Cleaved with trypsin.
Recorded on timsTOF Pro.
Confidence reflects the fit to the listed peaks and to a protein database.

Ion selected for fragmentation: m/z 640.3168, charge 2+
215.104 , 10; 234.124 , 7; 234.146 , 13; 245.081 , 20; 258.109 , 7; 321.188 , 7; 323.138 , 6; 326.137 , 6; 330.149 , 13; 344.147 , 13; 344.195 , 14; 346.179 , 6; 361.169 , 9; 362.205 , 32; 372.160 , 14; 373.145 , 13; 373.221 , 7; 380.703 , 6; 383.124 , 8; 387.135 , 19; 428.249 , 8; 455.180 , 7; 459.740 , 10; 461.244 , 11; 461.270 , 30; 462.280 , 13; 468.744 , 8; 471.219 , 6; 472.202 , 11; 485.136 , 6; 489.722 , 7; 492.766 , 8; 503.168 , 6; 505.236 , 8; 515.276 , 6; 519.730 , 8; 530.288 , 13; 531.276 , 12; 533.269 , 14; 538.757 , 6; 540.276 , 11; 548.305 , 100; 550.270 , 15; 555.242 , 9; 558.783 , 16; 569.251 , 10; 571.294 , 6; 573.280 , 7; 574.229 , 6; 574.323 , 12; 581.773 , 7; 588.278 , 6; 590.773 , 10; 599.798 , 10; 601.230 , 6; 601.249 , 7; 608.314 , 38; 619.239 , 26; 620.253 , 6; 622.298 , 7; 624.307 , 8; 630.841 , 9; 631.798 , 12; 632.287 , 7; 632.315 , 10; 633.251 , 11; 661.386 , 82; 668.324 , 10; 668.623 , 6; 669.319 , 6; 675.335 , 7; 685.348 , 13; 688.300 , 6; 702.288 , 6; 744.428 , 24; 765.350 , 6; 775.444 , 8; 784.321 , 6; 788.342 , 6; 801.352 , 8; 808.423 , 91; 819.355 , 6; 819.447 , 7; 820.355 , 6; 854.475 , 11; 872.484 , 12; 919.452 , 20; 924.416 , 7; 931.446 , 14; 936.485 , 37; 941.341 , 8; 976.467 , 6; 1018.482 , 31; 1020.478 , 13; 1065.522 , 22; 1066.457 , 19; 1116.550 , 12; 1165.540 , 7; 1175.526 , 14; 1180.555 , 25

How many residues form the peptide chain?
Its length is 11 residues.

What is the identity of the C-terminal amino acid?
K = lysine.

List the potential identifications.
{"VDEQM(+15.99)LSVQSK": "99%"}

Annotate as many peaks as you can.
215.104 b2, 234.146 y2, 258.109 int. EQ, 326.137 b3-18, 344.147 b3, 344.195 y3-18, 362.205 y3, 428.249 int. LSVQ, 455.180 b4-17, 459.740 y8-18^2, 461.270 y4, 468.744 y8^2, 472.202 b4, 530.288 y5-18, 531.276 y5-17, 533.269 y9^2, 548.305 y5, 555.242 b5-64, 558.783 y10-64^2, 581.773 y10-18^2, 590.773 y10^2, 601.230 b5-18, 608.314 precursor-64^2, 619.239 b5, 631.798 precursor-17^2, 661.386 y6, 668.324 b6-64, 744.428 y7-64, 801.352 b7-18, 808.423 y7, 819.355 b7, 820.355 b7 isotope, 872.484 y8-64, 919.452 y8-17, 936.485 y8, 1065.522 y9, 1116.550 y10-64, 1180.555 y10

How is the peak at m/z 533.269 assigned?
m/z 533.269 is labelled y9^2, which refers to the last 9 residues (EQMLSVQSK), charge 2+.

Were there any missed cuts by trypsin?
Zero missed sites.

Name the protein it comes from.
Tubulin beta-4A chain (TUBB4A, P04350), residues 326 to 336.

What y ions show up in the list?
y2, y3, y4, y5, y6, y7, y8, y9 and y10.